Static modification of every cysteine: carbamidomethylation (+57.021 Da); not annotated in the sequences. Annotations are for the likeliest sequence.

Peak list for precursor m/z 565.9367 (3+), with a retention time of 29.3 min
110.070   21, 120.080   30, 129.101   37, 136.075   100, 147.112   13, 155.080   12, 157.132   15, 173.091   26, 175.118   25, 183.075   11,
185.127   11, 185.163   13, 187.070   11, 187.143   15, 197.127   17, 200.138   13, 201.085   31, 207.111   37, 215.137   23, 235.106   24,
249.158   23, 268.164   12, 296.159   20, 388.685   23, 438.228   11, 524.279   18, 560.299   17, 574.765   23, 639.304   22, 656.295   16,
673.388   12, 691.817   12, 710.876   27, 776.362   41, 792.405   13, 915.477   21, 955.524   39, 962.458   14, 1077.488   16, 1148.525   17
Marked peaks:
y1: 175.12
y4: 524.28
y5: 639.30
y6: 776.36
y6(2+): 388.69
y8: 962.46
y9: 1077.49
y10: 1148.53
y10(2+): 574.77
y11(2+): 656.30
y12(2+): 691.82
b2: 201.09
b2-H2O: 183.08
b3-H2O: 296.16
a2: 173.09
int(AI-CO): 157.13
int(AI): 185.13
int(AD): 187.07
int(AY-CO): 207.11
int(AY): 235.11
H immonium: 110.07
Y immonium: 136.08
Proposed peptides:
* EAIAYADSVHDYVSR, probability 99%
Modifications: none; Precursor mass error: -1.0 ppm; Bonds covered: 10 of 14; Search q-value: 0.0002; Neutral mass: 1694.788 Da

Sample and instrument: Conditions of this sample: organism: human gut metagenome; material: feces (ex vivo cultured gut microbiota). Proteins were proteolysed with trypsin. Instrument = Orbitrap Exploris 480; fragmentation = HCD.